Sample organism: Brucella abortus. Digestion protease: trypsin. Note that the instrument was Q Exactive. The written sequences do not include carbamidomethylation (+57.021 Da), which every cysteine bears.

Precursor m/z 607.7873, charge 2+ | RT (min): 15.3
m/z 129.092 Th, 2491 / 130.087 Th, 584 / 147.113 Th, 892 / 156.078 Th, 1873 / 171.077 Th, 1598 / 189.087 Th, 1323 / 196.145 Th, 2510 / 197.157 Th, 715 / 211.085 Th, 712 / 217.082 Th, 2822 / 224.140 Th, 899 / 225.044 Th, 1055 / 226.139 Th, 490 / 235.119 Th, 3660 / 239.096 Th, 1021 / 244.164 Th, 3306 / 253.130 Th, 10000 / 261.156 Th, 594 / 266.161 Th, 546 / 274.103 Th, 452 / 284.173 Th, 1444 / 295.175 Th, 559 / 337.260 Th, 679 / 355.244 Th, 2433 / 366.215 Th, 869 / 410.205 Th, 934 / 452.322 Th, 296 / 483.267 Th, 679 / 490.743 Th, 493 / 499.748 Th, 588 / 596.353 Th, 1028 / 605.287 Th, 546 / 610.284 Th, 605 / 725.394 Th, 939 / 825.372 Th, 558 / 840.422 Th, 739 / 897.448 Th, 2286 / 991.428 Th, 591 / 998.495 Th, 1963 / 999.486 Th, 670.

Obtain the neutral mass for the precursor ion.
Mass (neutral) 1213.560 Da, computed as (m/z − 1.00728) × 2.

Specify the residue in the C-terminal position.
Lysine, i.e. K.

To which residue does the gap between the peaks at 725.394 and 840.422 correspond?
Gap 115.028: aspartate (D), residue mass 115.027.

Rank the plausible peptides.
TDTGDELQAHK, 0.99

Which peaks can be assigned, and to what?
y1	147.11
y2	284.17
y4	483.27
y5	596.35
y6	725.39
y7	840.42
y8	897.45
y9	998.50
y9²⁺	499.75
b2	217.08
y1-NH3	130.09
y2-H2O	266.16
y9-H2O²⁺	490.74
a2	189.09
int. DTG	274.10

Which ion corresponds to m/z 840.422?
You are looking at y7 at m/z 840.422, which corresponds to the last 7 residues (DELQAHK), charge 1+.